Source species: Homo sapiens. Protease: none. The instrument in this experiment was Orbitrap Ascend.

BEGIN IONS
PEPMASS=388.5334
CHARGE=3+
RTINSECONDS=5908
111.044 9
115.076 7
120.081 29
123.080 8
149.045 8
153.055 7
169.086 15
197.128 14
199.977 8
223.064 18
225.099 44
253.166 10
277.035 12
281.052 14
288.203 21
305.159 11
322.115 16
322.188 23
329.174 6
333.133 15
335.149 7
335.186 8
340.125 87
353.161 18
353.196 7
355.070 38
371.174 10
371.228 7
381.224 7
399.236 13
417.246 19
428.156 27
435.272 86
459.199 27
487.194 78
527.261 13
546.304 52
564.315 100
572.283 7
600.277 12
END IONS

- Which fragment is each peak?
  322.188 y_2 +RF | 435.272 y_3 +I | 564.315 y_4 +E | 225.099 b_2 +SH | 340.125 b_3 +D | 487.194 b_4 +F | 600.277 b_5 +L | 305.159 y_2-NH3 | 546.304 y_4-H2O | 322.115 b_3-H2O | 459.199 a_4 | 572.283 a_5 | 381.224 internal-EIR-H2O | 399.236 internal-EIR | 120.081 immonium F

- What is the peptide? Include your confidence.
  SHDFLEIRF
Reliability: very high

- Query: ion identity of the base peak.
  It is y_4 at m/z 564.315: the last 4 residues (EIRF), charge 1+.

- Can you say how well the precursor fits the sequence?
  Error in ppm: +1.1 (calculated m/z 388.5330).

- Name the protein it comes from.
  F-box only protein 46 (FBXO46, Q6PJ61), residues 453 to 461.